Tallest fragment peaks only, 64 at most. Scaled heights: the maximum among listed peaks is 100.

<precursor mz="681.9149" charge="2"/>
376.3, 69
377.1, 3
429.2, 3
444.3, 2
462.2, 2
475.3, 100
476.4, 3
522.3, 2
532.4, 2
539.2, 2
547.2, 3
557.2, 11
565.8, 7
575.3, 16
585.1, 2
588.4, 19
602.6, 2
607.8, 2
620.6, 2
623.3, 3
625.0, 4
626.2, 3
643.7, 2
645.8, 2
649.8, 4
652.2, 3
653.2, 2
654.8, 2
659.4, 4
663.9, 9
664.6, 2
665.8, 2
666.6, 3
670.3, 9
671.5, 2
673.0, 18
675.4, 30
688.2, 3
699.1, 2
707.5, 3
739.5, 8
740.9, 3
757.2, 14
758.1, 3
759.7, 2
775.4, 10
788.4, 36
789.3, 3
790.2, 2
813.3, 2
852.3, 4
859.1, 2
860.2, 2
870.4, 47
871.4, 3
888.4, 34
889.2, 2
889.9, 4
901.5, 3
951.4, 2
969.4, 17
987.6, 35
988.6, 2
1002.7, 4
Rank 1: TMQTLLSLVK[TMT6plex] (0.99)
Formula: C58[13C]4H112N13[15N]O17S | Precursor mass error: -0.2 ppm | Source protein: Hypoxanthine-guanine phosphoribosyltransferase (Hprt1, P00493) | Neutral mass: 1361.815 Da
Peak annotations:
m/z 376.3: y1
m/z 377.1: y1 isotope
m/z 444.3: b4-H2O
m/z 475.3: y2
m/z 476.4: y2 isotope
m/z 557.2: b5-H2O
m/z 575.3: b5
m/z 588.4: y3
m/z 670.3: b6-H2O
m/z 673.0: precursor-H2O²⁺
m/z 675.4: y4
m/z 688.2: b6
m/z 757.2: b7-H2O
m/z 758.1: b7-H2O isotope
m/z 775.4: b7
m/z 788.4: y5
m/z 789.3: y5 isotope
m/z 870.4: b8-H2O
m/z 888.4: b8
m/z 889.2: b8 isotope
m/z 901.5: y6
m/z 969.4: b9-H2O
m/z 987.6: b9
m/z 988.6: b9 isotope
m/z 1002.7: y7

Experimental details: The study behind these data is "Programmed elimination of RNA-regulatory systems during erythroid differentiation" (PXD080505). The study covers Homo sapiens and Mus musculus. The proteins underwent trypsin digestion. Method used for fragmentation: CID. Low-resolution MS/MS; allow 0.5 m/z on fragment masses.